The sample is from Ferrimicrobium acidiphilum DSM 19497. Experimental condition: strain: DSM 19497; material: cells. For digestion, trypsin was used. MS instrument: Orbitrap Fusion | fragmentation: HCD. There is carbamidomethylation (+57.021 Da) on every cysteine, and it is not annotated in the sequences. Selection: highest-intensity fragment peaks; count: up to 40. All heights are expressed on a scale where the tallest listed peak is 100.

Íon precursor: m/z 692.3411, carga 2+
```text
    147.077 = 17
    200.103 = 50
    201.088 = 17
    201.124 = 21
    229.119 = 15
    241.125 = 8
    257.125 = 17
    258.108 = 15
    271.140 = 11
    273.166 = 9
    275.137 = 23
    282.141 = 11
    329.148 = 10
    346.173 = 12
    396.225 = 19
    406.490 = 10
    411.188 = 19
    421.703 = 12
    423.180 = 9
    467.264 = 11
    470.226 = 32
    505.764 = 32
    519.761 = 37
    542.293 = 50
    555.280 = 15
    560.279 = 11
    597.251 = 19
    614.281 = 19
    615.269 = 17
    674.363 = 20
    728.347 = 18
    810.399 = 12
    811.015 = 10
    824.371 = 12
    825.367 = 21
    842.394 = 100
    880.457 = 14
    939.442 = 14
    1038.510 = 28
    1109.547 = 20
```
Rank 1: EVAEGELNPVAQAG (99%)
PTMs: none | Molecular formula: C58H94N16O23 | Mass error: -0.1 ppm | Share of listed intensity explained: 70% | Bond coverage: 8 of 13 | Protein match: Aerobic cobaltochelatase subunit CobN (cobN, A0A0D8FQX3) | Protein positions: 925-938 | Taxon: Ferrimicrobium acidiphilum | Residues the ladder does not order: E1-V2, A3-E6, A13-G14
Identified fragments: {"y_2": 147.077, "AQ internal": 200.103, "AE internal": 201.088, "a_2": 201.124, "b_2": 229.119, "y_3-H2O": 257.125, "y_3-NH3": 258.108, "AQA internal": 271.140, "y_3": 275.137, "y_4-NH3": 329.148, "y_4": 346.173, "PVAQ internal": 396.225, "b_4-H2O": 411.188, "PVAQA internal": 467.264, "y_6": 542.293, "b_6-H2O": 597.251, "b_6": 615.269, "b_7": 728.347, "b_8-H2O": 824.371, "b_8-NH3": 825.367, "b_8": 842.394, "y_9-H2O": 880.457, "b_9": 939.442, "b_10": 1038.510, "b_11": 1109.547}